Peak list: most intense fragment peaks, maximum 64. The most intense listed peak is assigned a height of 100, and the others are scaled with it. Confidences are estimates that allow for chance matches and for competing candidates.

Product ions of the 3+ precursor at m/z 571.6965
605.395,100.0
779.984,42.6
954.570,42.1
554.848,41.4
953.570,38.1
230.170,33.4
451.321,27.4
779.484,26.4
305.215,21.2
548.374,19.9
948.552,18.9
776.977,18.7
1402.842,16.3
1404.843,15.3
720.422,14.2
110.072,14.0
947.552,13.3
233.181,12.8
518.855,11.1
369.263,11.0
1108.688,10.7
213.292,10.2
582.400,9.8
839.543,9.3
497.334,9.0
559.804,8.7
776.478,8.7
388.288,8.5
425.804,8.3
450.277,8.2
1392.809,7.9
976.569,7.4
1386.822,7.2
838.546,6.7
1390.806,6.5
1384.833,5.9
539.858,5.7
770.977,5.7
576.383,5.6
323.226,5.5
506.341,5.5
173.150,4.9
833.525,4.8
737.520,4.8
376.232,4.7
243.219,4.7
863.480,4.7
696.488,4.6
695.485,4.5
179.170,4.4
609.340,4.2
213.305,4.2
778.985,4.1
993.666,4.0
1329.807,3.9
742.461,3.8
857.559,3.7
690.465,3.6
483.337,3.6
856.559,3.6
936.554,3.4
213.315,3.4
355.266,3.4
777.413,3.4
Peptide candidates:
* (+304.21)-K(+304.21)LE(+14.02)DGPK(+304.21) [0.90]
PTMs: a TMTpro tag on the N-terminus, a TMTpro tag on K1, methylation on E3 and a TMTpro tag on K7 | Molecular formula: C59[13C]21H136N12[15N]6O21 | Calculated monoisotopic mass: 1712.0654 Da | Explained intensity: 36% | Order taken from the database: none
Annotated peaks: 305.22 tag ion | 369.26 b(1)++ | 425.80 b(2)++ | 451.32 y(1) | 497.33 b(3)++ | 548.37 y(2) | 554.85 b(4)++ | 605.40 y(3) | 720.42 y(4) | 737.52 b(1) | 863.48 y(5) | 976.57 y(6) | 993.67 b(3) | 1108.69 b(4)

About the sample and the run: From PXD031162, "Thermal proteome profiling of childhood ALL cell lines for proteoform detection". Biological source: Homo sapiens. The sample: material: cells; health: childhood B cell precursor acute lymphoblastic leukemia; extract: soluble protein after heat treatment; fraction: 55. Digestion protease: trypsin. Which instrument and fragmentation? Q Exactive HF and HCD.